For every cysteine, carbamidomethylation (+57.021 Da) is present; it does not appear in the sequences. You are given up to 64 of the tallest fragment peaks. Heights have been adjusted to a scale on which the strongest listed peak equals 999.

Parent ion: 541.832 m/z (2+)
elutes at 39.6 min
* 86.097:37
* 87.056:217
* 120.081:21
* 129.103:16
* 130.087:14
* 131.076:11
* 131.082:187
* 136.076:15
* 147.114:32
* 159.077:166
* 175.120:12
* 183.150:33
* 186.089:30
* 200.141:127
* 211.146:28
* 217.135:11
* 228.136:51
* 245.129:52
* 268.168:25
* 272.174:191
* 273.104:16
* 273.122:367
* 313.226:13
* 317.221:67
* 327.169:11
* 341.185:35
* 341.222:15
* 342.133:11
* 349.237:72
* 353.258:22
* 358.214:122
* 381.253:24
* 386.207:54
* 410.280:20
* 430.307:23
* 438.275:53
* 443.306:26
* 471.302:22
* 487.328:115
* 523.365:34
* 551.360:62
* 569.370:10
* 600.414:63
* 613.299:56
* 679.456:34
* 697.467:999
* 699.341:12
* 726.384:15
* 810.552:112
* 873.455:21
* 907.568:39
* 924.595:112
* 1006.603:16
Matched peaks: {"y1 +K": 147.114, "y3 +GI": 317.221, "y4 +L": 430.307, "y5 +G": 487.328, "y6 +I": 600.414, "y7 +P": 697.467, "y7++": 349.237, "y8 +L": 810.552, "y9 +N": 924.595, "b2 +SA": 159.077, "b3 +N": 273.122, "b4 +L": 386.207, "y1-H2O": 129.103, "y1-NH3": 130.087, "y9-NH3": 907.568, "a2": 131.082, "a3": 245.129, "a4": 358.214, "int(LP-CO)": 183.150, "int(AN)": 186.089, "int(NL-CO)": 200.141, "int(LP)": 211.146, "int(NL)": 228.136, "int(PIG)": 268.168, "int(IGLG)": 341.222, "int(LPIG)": 381.253, "int(NLPI)": 438.275, "int(PIGLGI)": 551.360, "imm L/I": 86.097, "imm N": 87.056}
Interpretation: SANLPIGLGIK
Certainty: high
Chemical formula: C49H87N13O14; Backbone bonds with an ion: 8 of 10; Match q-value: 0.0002; Termini: one end was not made by the enzyme; Stretches of unproven order: S1-A2, G9-I10

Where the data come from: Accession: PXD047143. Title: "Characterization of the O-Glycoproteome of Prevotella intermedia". This sample is of Prevotella intermedia ATCC 25611 = DSM 20706 origin. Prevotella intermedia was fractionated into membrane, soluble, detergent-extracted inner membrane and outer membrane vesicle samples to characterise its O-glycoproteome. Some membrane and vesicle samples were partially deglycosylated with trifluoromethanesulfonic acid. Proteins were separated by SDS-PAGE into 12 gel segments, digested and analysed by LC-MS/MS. Recorded for this sample: strain: ATCC 25611. Protease used: trypsin. The experiment used Orbitrap Fusion Lumos as its mass spectrometer.